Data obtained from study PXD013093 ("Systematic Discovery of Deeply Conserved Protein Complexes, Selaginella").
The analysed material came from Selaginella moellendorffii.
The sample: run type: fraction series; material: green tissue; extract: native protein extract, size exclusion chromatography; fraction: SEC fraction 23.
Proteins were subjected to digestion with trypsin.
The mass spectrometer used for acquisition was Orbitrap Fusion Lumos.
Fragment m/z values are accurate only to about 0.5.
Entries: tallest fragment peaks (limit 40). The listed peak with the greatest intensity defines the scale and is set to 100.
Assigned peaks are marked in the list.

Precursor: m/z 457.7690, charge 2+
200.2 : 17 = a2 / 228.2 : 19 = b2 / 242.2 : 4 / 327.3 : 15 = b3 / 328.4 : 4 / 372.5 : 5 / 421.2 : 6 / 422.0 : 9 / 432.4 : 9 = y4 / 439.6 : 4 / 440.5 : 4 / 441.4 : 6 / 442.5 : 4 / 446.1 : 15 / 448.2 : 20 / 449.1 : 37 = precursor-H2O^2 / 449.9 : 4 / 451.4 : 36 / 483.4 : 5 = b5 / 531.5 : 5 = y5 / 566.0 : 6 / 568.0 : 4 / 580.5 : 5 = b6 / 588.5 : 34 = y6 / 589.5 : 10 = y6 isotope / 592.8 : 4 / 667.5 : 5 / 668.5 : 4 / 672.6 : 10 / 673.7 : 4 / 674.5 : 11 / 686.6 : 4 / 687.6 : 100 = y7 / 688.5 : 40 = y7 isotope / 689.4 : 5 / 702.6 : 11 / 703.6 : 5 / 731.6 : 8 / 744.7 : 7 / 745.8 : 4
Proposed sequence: NIVGVPTSK, firm
Formula: C40H71N11O13; Calculated mass: 913.5233 Da; Precursor error: +0.2 ppm; Backbone bonds with an ion: 5 of 8; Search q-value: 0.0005; Observed mass: 913.523 Da; Residues the ladder does not order: N1-I2, T7-K9